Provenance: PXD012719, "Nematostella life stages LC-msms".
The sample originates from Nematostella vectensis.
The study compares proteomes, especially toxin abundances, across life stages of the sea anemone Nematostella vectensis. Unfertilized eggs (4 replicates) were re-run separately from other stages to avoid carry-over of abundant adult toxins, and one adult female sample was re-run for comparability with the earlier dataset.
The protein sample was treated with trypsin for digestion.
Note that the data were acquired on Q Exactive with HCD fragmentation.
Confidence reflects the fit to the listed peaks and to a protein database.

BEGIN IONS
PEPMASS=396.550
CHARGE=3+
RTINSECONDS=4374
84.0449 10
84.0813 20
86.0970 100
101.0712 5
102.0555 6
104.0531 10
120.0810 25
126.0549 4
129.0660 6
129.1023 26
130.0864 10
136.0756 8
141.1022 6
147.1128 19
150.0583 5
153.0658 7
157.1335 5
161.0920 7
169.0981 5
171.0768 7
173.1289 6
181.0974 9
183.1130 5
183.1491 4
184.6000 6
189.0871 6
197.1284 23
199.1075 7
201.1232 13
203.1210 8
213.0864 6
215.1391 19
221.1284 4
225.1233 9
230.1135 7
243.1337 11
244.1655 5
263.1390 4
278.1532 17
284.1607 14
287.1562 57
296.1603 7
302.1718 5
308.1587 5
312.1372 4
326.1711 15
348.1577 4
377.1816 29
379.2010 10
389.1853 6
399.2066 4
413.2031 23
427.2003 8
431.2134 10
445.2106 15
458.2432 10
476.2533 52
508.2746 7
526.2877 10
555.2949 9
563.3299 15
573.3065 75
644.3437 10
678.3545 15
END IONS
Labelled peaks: 147.1128 -> y1+ +K | 278.1532 -> y2+ +M | 379.2010 -> y3+ +T | 476.2533 -> y4+ +P | 573.3065 -> y5+ +P | 287.1562 -> y5++ | 644.3437 -> y6+ +A | 243.1337 -> b2+ +EI | 431.2134 -> b4+ +TS | 129.1023 -> y1-H2O+ | 130.0864 -> y1-NH3+ | 181.0974 -> y3-H2O++ | 458.2432 -> y4-H2O+ | 555.2949 -> y5-H2O+ | 225.1233 -> b2-H2O+ | 326.1711 -> b3-H2O+ | 413.2031 -> b4-H2O+ | 526.2877 -> b5-H2O+ | 102.0555 -> a1+ | 215.1391 -> a2+ | 141.1022 -> int. AP-CO | 161.0920 -> int. TS-CO | 169.0981 -> int. AP | 171.0768 -> int. TS-H2O | 173.1289 -> int. SL-CO | 183.1130 -> int. SL-H2O | 189.0871 -> int. TS | 199.1075 -> int. PT | 201.1232 -> int. SL | 284.1607 -> int. ITS-H2O | 296.1603 -> int. PPT | 302.1718 -> int. ITS | 427.2003 -> int. PPTM | 84.0449 -> immonium E-H2O | 84.0813 -> immonium K-NH3 | 86.0970 -> immonium L/I | 104.0531 -> immonium M
Leading candidate: EITSLAPPTMK
Est. probability: 0.99
Modified residues: none; Chemical formula: C52H90N12O17S; Share of listed intensity explained: 73%; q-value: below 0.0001